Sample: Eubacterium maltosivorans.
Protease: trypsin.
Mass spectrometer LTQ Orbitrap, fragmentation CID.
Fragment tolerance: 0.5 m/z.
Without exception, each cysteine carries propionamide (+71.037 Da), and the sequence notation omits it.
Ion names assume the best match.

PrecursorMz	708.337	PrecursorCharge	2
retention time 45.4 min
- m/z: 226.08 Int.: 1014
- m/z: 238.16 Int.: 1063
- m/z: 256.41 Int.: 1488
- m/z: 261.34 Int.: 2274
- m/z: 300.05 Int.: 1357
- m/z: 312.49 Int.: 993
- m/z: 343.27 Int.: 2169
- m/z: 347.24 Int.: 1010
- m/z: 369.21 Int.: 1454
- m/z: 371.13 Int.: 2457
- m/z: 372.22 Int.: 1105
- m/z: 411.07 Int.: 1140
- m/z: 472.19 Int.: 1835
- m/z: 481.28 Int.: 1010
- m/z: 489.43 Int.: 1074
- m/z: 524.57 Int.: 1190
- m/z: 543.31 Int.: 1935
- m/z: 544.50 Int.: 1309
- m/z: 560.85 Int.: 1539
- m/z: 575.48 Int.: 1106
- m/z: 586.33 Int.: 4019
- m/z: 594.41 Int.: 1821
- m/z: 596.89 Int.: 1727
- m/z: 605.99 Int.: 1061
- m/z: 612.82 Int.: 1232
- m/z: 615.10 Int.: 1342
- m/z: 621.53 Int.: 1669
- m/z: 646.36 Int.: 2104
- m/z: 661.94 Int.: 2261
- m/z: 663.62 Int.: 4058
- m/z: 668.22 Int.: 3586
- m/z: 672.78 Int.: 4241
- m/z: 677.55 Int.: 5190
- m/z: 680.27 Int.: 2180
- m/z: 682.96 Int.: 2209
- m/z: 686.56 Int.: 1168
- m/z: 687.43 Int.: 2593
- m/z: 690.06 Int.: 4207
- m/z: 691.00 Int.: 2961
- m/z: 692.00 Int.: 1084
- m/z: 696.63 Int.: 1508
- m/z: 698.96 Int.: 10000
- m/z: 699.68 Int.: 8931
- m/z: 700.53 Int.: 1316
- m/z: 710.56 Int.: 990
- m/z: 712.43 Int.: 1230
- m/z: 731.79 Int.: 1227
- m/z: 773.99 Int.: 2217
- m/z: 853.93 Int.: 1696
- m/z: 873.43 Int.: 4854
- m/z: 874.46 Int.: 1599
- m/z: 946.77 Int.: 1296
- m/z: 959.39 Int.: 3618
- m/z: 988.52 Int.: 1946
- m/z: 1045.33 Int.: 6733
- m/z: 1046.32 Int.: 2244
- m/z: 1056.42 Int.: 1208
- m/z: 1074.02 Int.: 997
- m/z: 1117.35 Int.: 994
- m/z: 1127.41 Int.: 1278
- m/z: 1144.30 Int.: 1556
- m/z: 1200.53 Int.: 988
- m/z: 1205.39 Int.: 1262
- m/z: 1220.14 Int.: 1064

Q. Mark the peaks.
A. 343.27 (y3 +PVK); 586.33 (y5 +EN); 873.43 (y7 +CL); 988.52 (y8 +D); 1045.33 (y9 +G); 621.53 (y11 2+ +PV); 371.13 (b3 +CPV); 543.31 (b5 +GD); 959.39 (b8 +CLE); 1056.42 (b9-NH3); 698.96 (p-H2O 2+); 874.46 (y7 13C); 1046.32 (y9 13C)

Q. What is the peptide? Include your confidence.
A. CPVGDCLENPVK, probability 99%